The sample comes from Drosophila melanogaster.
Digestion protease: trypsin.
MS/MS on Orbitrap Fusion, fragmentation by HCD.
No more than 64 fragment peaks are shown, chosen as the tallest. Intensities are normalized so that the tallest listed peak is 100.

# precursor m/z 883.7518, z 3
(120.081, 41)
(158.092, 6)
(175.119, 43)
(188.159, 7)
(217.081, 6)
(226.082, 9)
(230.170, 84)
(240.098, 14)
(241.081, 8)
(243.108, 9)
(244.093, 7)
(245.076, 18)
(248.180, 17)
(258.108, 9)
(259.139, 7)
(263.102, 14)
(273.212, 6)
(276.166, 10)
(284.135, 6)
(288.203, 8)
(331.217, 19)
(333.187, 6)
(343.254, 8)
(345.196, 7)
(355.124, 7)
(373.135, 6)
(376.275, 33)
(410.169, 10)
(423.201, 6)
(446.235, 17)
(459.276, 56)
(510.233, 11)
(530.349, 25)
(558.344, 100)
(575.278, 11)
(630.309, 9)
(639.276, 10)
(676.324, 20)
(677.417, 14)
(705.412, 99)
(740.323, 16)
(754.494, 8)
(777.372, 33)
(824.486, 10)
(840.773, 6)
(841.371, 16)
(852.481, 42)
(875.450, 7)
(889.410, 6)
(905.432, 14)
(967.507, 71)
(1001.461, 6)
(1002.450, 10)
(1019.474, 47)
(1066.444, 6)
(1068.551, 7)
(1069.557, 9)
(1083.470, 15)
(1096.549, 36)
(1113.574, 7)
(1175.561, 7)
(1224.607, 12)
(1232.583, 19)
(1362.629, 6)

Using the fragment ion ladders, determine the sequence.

The precursor appears at m/z 883.7518 with charge 3+; its neutral mass is 2648.234 Da.

Take water plus a proton (19.018) as the start and read the y series from the C-terminus:
y1 175.119: +156.101 = R
y2 276.166: +101.047 = T
y3 423.201: +147.035 = M(+15.99)
y4 510.233: +87.032 = S
y5 639.276: +129.043 = E
y6 740.323: +101.047 = T
y7 841.371: +101.048 = T
y9 1083.470: +242.099 = maybe N + Q; order not shown
Whole peptide (MH+) minus the last y ion: 1565.77 = a gap, left open

b series, N-terminal end first, starting from the mass of a proton (1.007):
b1 331.217: +330.210 = T with the terminal +229.16
b2 459.276: +128.059 = Q
b3 558.344: +99.068 = V
b4 705.412: +147.068 = F
b5 852.481: +147.069 = F
b6 967.507: +115.026 = D
b7 1096.549: +129.042 = E
b8 1224.607: +128.058 = Q

Between the cleavages of b 1224.607 and y 1083.470, by the precursor mass: 342.17 = maybe R + W; order not shown

From these steps alone: (tmt)-TQVFFDEQ{342.17}{242.099}TTESM(ox)TR.

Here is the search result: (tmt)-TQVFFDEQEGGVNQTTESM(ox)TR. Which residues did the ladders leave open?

- EGGV: calculated 342.154, observed 342.17
- NQ: calculated 242.102, observed 242.099
Whole peptide: calculated 2648.223 Da, measured 2648.234.

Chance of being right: 99%
Peak labels: immonium F = 120.081, y1-NH3 = 158.092, y1 = 175.119, int. ES = 217.081, int. EGG-H2O = 226.082, tag ion = 230.170, int. EQ-H2O = 240.098, int. NQ = 243.108, int. EGG = 244.093, int. DE = 245.076, int. EQ = 258.108, y2-NH3 = 259.139, int. FD = 263.102, y2 = 276.166, b1 = 331.217, int. DEQ-H2O = 355.124, int. DEQ = 373.135, int. FFD = 410.169, y3 = 423.201, y4-CH4SO = 446.235, b2 = 459.276, y4 = 510.233, a3 = 530.349, b3 = 558.344, y5-CH4SO = 575.278, y5 = 639.276, y6-CH4SO = 676.324, a4 = 677.417, b4 = 705.412, y6 = 740.323, y7-CH4SO = 777.372, a5 = 824.486, y7 = 841.371, b5 = 852.481, y8-CH4SO = 905.432, b6 = 967.507, y9-CH4SO = 1019.474, y9-NH3 = 1066.444, a7 = 1068.551, a7+i = 1069.557, y9 = 1083.470, b7 = 1096.549, y11-CH4SO = 1175.561, b8 = 1224.607, y12-CH4SO = 1232.583